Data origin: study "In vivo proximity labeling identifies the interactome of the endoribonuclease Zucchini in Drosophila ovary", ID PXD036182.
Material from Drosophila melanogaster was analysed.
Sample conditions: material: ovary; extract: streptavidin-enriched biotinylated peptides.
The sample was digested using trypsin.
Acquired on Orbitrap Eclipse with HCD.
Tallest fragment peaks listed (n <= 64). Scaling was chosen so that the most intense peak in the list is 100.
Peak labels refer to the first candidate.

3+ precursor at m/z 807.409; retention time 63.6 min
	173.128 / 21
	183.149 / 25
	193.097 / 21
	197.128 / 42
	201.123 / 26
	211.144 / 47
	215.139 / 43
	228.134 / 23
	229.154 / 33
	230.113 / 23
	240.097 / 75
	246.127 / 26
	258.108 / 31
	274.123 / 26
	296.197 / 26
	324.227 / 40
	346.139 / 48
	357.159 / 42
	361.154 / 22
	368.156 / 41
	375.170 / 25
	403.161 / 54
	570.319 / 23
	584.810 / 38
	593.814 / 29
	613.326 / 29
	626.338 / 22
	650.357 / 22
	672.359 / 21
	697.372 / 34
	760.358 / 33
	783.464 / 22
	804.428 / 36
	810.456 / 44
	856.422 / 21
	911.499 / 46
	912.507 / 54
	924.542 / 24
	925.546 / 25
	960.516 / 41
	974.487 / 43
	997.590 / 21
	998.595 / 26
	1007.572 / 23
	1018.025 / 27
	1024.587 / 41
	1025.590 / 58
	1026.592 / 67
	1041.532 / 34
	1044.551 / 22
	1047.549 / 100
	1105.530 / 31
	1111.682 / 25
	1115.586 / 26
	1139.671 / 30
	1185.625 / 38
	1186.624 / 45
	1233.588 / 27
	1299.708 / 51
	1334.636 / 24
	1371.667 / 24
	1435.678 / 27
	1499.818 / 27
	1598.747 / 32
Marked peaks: 240.097 (b(2)-H2O), 974.487 (y(8)), 368.156 (b(3)-H2O), 324.227 (int PLL), 1041.532 (y(9)-CH4SO), 760.358 (y(6)), 1598.747 (y(13)), 1105.530 (y(9)), 258.108 (b(2)), 613.326 (y(5)), 1435.678 (y(12)), 1233.588 (y(10)), 1018.025 (y(17)++), 1334.636 (y(11)), 230.113 (a(2)), 361.154 (int TQM), 856.422 (y(14)++)
Proposed peptides:
#1 EQQPLLLYTTQMTIM(+15.99)GMHLR 95%
PTMs: oxidation on M15; Calculated mass: 2419.2062 Da; Matched intensity: 26%; Cleavages seen: 11 of 19; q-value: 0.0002; Neutral mass: 2419.205 Da; Order taken from the database: E1-Q2, P4-L6, T13-I14, G16-R20